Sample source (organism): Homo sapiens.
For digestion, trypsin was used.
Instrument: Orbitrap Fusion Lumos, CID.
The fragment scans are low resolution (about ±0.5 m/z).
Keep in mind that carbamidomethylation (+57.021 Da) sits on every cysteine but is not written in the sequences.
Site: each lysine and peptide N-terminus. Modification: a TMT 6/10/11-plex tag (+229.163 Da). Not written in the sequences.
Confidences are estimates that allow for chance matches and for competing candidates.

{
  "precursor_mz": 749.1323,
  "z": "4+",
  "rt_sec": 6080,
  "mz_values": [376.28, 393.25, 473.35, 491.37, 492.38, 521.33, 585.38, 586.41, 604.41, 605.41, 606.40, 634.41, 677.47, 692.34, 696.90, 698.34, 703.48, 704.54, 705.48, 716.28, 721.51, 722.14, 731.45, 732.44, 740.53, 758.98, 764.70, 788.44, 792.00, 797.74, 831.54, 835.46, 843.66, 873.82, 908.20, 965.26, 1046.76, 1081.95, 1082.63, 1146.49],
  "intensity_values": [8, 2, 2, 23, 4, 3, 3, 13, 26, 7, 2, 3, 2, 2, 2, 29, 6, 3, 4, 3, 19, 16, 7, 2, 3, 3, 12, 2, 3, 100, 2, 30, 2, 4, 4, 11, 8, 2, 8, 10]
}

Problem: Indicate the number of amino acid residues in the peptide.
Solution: 22 residues in total.

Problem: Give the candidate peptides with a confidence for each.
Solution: AIYNSGQDHVQNEENYAQVLDK, 0.99

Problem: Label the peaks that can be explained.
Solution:
376.28  y1
473.35  y2-H2O
491.37  y2
492.38  y2 isotope
586.41  y3-H2O
604.41  y3
605.41  y3 isotope
703.48  y4
704.54  y4 isotope
722.14  b11(2+)
831.54  y5
835.46  b6
843.66  b13(2+)
965.26  b15(2+)
1081.95  b17(2+)
1146.49  b18(2+)

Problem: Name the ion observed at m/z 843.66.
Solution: Ion: b13(2+). m/z: 843.66. Corresponds to the first 13 residues (AIYNSGQDHVQNE), charge 2+.

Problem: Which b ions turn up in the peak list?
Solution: b6, b11, b13, b15, b17 and b18.

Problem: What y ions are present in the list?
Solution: y1, y2, y3, y4 and y5.

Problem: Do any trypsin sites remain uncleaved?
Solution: There are none.